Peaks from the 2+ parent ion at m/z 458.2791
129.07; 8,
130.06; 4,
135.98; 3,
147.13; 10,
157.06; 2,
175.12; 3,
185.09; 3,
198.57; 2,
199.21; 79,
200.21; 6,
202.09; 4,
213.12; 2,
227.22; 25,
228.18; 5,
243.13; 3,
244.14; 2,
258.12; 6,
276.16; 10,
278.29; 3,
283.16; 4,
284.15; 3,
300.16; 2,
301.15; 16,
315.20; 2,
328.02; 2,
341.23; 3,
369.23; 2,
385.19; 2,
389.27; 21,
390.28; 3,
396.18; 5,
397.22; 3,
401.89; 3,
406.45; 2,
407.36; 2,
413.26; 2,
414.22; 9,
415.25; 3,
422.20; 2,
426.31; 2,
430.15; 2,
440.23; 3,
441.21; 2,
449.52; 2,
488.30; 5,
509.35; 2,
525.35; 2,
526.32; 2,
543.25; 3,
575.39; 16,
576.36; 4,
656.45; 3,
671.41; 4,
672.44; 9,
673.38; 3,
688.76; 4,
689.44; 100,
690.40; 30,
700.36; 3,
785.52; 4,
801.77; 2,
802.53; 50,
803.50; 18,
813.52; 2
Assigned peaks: 147.13 = y1; 276.16 = y2; 389.27 = y3; 488.30 = y4; 575.39 = y5; 689.44 = y6; 802.53 = y7; 227.22 = b2; 341.23 = b3; 671.41 = y6-H2O; 672.44 = y6-NH3; 785.52 = y7-NH3; 509.35 = b5-H2O; 199.21 = a2; 390.28 = y3 isotope; 576.36 = y5 isotope; 673.38 = y6-NH3 isotope; 690.40 = y6 isotope; 803.50 = y7 isotope
Peptide candidates:
* ILNSVLEK 0.99
Formula: C41H74N10O13 | Calculated monoisotopic mass: 914.5437 Da | Intensity explained: 72% | Bond coverage: 7 of 7 | Observed mass: 914.544 Da

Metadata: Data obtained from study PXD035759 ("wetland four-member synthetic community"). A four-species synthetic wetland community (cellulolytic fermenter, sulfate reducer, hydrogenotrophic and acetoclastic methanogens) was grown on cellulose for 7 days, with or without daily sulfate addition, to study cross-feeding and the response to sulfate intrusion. Conditions of this sample: organism: Ruminiclostridium cellulolyticum + Desulfovibrio vulgaris + Methanospirillum hungatei + Methanosaeta concilii; strain: H10 + Hildenborough + JF-1 + GP6; material: cells (quad-culture cell pellet); medium: modified VM medium with 10 g/L cellulose. Proteolysis: trypsin. Precursors were fragmented using HCD; instrument: LTQ Orbitrap Elite. MS2 resolution: low (0.5 m/z tolerance).